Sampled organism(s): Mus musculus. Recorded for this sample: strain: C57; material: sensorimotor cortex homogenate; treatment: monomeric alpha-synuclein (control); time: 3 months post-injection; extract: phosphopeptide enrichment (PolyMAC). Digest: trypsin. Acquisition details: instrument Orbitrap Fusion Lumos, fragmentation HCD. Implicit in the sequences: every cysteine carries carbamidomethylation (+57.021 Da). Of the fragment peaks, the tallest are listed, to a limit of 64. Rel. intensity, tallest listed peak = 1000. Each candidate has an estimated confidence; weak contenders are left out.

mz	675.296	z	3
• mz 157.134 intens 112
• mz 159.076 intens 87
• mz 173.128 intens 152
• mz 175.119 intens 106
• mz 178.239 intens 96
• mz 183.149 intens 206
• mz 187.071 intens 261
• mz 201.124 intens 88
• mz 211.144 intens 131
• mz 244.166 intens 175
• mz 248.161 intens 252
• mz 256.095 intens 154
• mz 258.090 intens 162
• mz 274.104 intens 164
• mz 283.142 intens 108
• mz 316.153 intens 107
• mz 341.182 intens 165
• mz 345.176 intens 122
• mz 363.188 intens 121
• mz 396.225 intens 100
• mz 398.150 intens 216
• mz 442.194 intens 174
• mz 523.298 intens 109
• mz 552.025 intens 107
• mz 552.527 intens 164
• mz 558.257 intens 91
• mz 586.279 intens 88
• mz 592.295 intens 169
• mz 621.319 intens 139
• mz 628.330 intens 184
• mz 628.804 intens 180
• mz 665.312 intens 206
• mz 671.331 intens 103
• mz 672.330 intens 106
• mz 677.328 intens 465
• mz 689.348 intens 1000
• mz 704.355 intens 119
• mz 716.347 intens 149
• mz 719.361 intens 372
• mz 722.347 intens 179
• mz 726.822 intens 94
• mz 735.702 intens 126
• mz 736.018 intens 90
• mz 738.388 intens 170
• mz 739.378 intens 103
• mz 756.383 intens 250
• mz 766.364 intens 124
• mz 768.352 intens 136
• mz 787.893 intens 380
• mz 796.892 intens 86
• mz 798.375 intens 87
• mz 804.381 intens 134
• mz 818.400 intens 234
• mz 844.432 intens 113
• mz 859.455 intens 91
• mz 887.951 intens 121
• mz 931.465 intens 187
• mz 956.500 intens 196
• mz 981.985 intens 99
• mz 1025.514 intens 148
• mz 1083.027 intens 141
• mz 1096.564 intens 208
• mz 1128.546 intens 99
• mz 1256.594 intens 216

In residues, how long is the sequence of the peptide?
The peptide is 19 residues long.

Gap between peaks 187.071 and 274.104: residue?
The step is 87.033; serine (S) has residue mass 87.032 and matches it.

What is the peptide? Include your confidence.
ADSLDAPCAS(ph)PGLPTQDTK
Confidence in the match: 99%

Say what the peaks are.
y2 at 248.161; y3 at 363.188; y5 at 592.295; y6 at 689.348; y6²⁺ at 345.176; y8 at 859.455; y9 at 956.500; b2 at 187.071; b3 at 274.104; y6-H2O at 671.331; y11-H3PO4 at 1096.564; y12-H3PO4 at 1256.594; y12-H3PO4²⁺ at 628.804; y13-H3PO4²⁺ at 677.328; b3-H2O at 256.095; a2 at 159.076; DSL internal at 316.153; PTQD internal at 442.194

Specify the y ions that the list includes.
y2, y3, y5, y6, y8 and y9.

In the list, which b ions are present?
b2 and b3.

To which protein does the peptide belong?
Protein ZNF365 (Znf365, Q8BG89), residues 137 to 155 (shared; other genes: 1).

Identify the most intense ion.
At m/z 689.348: y6, corresponding to the last 6 residues (PTQDTK), charge 1+.